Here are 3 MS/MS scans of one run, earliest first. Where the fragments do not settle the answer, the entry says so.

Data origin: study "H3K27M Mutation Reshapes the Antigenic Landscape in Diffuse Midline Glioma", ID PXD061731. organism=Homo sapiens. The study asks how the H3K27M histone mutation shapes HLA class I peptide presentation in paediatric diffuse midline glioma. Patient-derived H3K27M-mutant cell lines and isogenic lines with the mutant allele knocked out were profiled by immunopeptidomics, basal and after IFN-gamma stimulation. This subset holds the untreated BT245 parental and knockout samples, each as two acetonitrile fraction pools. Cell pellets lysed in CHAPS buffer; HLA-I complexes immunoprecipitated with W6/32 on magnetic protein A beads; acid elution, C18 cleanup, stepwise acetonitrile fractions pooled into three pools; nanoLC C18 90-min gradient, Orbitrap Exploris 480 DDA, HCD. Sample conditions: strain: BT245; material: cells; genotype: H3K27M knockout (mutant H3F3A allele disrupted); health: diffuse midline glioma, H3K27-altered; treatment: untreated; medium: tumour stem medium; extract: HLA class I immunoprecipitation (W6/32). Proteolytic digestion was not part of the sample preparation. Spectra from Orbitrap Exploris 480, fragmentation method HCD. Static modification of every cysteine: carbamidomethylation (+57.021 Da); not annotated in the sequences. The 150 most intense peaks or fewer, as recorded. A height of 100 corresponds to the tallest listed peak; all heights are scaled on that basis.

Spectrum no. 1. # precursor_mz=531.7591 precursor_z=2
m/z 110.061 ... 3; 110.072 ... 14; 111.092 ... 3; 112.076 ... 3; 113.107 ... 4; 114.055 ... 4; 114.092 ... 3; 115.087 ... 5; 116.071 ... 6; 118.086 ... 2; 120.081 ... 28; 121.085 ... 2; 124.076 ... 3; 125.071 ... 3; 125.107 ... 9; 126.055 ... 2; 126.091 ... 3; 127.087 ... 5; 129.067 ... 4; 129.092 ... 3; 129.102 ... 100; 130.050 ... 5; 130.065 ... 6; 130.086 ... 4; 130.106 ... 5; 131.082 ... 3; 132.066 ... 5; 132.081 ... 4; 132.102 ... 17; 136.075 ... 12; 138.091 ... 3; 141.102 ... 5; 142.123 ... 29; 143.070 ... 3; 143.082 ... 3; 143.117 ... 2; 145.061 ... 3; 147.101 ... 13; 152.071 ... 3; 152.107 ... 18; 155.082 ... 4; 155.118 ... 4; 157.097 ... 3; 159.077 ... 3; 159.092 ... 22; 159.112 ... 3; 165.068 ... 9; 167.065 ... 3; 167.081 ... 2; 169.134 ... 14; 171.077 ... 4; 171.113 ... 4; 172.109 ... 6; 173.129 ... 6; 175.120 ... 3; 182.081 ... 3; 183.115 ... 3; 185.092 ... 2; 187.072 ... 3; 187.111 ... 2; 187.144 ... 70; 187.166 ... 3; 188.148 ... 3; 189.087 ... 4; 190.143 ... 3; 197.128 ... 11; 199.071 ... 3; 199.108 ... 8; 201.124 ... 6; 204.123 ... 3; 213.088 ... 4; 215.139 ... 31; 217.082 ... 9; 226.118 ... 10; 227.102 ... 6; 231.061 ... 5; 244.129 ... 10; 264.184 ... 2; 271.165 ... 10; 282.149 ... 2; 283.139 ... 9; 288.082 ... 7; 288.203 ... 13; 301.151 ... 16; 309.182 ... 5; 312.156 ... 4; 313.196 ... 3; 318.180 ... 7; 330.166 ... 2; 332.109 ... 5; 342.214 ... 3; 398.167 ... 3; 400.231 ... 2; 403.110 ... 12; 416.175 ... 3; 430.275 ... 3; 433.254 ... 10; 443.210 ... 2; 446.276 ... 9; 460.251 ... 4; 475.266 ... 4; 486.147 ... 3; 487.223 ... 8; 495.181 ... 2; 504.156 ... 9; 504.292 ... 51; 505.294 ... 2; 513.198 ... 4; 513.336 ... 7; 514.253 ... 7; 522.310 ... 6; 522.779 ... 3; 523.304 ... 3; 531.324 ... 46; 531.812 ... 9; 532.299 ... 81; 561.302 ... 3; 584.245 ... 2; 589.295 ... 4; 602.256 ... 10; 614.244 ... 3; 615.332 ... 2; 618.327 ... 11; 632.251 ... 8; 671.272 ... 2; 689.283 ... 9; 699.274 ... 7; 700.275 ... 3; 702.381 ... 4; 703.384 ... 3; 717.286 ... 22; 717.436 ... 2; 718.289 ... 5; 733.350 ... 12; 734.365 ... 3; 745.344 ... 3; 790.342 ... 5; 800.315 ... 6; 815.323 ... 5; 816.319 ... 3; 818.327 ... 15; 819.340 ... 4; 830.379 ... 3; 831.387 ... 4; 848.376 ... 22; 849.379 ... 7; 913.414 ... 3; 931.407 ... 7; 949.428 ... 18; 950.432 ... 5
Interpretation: LTDDGDKWL (moderate, 70%); LDTDGDKWL (very weak, 5%)
Interpreted peaks for the leading candidate: y1 at 132.102; y2 at 318.180; y3 at 446.276; y4 at 561.302; y5 at 618.327; y6 at 733.350; y7 at 848.376; y8 at 949.428; b2 at 215.139; b3 at 330.166; b7 at 745.344; b8 at 931.407; y1-H2O at 114.092; y5-NH3 2+ at 301.151; y7-NH3 2+ at 416.175; b2-H2O at 197.128; b3-H2O at 312.156; a2 at 187.144; int DDG at 288.082; int TDD at 332.109; int DDGD at 403.110; imm. W at 159.092; a2 isotope at 188.148; y7 isotope at 849.379; y8 isotope at 950.432

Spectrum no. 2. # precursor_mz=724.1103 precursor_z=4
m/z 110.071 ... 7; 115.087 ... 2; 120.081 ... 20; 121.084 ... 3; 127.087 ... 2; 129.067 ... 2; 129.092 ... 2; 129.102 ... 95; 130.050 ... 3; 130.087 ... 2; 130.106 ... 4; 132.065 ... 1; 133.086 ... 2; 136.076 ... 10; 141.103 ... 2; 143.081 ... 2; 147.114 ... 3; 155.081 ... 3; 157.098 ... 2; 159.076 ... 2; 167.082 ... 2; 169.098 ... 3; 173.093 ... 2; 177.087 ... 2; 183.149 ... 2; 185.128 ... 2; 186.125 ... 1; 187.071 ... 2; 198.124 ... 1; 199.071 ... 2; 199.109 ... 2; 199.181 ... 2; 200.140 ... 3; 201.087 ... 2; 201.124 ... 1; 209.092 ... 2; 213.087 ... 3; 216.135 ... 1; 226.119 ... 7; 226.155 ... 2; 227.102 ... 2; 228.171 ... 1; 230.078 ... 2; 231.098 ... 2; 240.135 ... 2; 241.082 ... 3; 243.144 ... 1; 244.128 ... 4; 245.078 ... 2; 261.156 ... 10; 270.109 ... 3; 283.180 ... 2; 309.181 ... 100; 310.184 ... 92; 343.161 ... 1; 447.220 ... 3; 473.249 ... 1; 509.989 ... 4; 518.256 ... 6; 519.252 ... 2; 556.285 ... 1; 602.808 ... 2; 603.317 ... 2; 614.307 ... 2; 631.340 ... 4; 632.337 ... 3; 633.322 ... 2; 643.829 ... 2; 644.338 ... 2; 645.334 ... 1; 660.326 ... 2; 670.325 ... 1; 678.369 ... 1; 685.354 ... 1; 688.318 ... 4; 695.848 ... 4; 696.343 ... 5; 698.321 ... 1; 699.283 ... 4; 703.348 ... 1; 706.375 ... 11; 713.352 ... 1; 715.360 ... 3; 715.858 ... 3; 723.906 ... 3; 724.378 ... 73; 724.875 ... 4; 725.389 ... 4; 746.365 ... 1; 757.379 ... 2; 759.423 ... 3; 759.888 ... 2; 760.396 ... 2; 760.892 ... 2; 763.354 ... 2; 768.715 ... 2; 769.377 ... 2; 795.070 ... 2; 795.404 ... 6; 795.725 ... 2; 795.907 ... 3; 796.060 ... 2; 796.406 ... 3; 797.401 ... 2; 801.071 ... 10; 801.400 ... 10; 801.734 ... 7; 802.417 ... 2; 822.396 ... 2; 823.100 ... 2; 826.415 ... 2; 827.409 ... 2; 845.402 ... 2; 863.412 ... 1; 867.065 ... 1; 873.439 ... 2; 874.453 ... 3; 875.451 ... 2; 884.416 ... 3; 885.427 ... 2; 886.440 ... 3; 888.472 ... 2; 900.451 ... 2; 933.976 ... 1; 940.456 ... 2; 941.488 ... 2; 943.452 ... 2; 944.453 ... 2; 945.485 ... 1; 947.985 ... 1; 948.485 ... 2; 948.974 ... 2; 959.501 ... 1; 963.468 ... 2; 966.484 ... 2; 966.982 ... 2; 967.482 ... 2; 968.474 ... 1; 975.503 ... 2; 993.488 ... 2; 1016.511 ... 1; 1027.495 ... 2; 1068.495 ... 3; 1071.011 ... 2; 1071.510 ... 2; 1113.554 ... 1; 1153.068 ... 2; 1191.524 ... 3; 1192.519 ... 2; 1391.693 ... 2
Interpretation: unidentified

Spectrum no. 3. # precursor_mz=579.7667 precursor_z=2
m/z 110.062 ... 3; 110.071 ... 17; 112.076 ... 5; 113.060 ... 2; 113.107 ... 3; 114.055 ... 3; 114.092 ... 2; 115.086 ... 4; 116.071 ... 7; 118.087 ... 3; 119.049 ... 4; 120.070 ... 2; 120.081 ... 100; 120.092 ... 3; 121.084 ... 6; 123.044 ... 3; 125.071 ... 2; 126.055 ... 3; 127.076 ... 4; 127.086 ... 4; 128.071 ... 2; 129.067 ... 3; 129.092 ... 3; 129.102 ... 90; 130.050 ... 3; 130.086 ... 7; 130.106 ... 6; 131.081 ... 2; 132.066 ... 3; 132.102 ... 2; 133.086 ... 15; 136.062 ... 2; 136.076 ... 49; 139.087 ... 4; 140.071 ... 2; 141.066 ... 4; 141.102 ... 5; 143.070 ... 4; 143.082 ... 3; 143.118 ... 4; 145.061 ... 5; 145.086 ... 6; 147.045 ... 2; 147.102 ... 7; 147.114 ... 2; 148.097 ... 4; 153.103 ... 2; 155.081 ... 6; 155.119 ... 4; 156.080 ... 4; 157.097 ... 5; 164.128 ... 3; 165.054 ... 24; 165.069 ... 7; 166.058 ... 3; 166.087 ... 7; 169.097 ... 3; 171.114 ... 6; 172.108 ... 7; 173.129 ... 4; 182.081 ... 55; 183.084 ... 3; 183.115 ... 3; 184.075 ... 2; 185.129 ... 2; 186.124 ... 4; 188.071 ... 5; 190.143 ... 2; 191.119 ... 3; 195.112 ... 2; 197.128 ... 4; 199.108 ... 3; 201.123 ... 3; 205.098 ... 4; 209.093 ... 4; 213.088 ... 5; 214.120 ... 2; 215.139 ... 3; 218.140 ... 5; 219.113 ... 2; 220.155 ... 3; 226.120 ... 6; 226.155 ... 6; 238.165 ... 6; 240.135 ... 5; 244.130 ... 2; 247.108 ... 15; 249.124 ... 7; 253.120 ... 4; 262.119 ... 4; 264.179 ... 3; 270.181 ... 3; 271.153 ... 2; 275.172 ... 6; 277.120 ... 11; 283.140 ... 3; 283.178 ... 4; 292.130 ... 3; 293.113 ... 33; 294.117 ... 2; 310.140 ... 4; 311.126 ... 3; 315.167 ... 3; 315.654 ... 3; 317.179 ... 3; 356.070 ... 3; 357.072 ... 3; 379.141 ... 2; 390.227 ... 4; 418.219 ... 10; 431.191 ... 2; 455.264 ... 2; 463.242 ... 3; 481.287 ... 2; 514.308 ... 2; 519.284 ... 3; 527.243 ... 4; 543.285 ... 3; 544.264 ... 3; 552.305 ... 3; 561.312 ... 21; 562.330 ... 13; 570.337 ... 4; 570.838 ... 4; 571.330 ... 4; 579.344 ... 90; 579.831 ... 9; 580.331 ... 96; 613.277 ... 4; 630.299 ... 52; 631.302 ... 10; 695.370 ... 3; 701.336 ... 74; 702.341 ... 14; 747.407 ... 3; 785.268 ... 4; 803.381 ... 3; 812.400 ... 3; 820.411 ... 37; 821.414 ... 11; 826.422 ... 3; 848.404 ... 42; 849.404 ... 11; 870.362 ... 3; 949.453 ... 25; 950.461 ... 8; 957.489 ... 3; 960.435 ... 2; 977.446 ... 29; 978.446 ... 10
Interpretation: RNFPDAFEY (strong, 85%)
Monoisotopic mass: 1157.5142 Da | Cleavages seen: 6 of 8
Interpreted peaks: y1 at 182.081; y2 at 311.126; b2 at 271.153; b3 at 418.219; b5 at 630.299; b5 2+ at 315.654; b6 at 701.336; b7 at 848.404; b8 at 977.446; y2-H2O at 293.113; y7-H2O at 870.362; b5-NH3 at 613.277; a3 at 390.227; a7 at 820.411; a8 at 949.453; int AF-CO at 191.119; int PD at 213.088; int AF at 219.113; int FE-CO at 249.124; int NF at 262.119; int FE at 277.120; int FPDA at 431.191; imm. F at 120.081; imm. Y at 136.076; imm. F isotope at 121.084; y1 isotope at 183.084; y2-H2O isotope at 294.117; b5 isotope at 631.302; b6 isotope at 702.341; a7 isotope at 821.414; b7 isotope at 849.404; a8 isotope at 950.461; b8 isotope at 978.446